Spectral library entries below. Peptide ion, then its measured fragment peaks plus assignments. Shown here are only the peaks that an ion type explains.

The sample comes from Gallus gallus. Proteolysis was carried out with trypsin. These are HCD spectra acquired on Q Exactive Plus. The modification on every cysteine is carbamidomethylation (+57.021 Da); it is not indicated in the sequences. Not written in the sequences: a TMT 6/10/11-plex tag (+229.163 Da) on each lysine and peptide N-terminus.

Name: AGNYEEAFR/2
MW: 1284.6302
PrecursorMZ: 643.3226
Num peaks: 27
102.055 208 immonium E
112.087 145 immonium R-NH3
120.081 557 immonium F
136.076 319 immonium Y
158.092 284 y1-NH3
175.119 999 y1
230.170 786 tag ion
259.093 56 internal EE
273.212 210 a1
301.207 209 b1
305.159 304 y2-NH3
322.186 117 y2
393.223 508 y3
472.271 247 b3
522.266 334 y4
607.337 157 a4
634.322 122 prec-H2O^2+
634.810 187 prec-NH3^2+
635.334 463 b4
736.378 161 a5
764.375 390 b5
814.371 113 y6
865.419 259 a6
893.415 673 b6
936.456 118 a7
964.455 574 b7
985.442 332 y8
Estimated probability: 99%